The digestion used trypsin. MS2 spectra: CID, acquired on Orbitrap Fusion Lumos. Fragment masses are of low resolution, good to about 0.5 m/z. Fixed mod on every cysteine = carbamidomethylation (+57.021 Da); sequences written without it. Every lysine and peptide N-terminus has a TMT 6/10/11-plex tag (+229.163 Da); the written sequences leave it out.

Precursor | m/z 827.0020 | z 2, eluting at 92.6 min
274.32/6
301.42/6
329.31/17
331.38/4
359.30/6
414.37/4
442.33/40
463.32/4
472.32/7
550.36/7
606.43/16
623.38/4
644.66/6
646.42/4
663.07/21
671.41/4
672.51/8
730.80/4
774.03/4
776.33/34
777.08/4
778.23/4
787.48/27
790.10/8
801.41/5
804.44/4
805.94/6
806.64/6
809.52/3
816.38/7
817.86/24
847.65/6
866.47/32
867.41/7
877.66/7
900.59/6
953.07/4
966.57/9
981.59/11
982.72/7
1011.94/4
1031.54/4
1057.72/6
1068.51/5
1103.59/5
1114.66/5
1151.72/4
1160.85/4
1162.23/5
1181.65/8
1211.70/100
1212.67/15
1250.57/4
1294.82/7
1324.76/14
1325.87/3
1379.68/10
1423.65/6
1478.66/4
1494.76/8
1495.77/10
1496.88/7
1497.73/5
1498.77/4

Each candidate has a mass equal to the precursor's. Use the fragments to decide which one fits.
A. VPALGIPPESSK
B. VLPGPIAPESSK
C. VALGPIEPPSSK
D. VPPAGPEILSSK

VLPGPIAPESSK, labeled B.

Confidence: high, 99%
Fragment matches:
b1	329.31
y1-NH3	359.30
a2	414.37
b2	442.33
y2	463.32
y3	550.36
y10(2+)	606.43
y11(2+)	663.07
y5	776.33
b6	806.64
prec-H2O(2+)	817.86
b7	877.66
y8	1057.72
b9	1103.59
y9	1114.66
y10	1211.70
y10+i	1212.67
y11	1324.76
y11+i	1325.87